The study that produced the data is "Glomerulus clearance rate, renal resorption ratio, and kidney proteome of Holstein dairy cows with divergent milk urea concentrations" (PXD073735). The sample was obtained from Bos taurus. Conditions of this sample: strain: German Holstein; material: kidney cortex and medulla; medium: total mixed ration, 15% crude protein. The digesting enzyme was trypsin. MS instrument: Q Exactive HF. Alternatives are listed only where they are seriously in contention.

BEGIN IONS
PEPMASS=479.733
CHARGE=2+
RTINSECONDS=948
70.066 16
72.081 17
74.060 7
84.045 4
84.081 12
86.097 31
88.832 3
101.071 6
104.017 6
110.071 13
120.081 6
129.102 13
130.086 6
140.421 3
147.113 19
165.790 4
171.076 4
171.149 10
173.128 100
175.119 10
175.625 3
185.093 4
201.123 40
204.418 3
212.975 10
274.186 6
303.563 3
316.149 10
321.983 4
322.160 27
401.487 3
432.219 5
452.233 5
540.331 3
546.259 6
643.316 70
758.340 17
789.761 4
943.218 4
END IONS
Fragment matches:
175.119 y1 +R
432.219 y3 +QE
546.259 y4 +N
643.316 y5 +P
322.160 y5^2
758.340 y6 +D
201.123 b2 +SL
316.149 b3 +D
173.128 a2
70.066 imm(P)
84.045 imm(E-H2O)
86.097 imm(L/I)
101.071 imm(Q)
Leading candidate: SLDPNQER [confident]
Protein match: Cordon-bleu WH2 repeat protein like 1 (COBLL1, A0A3Q1NNE9)
Protein's organism: Bos taurus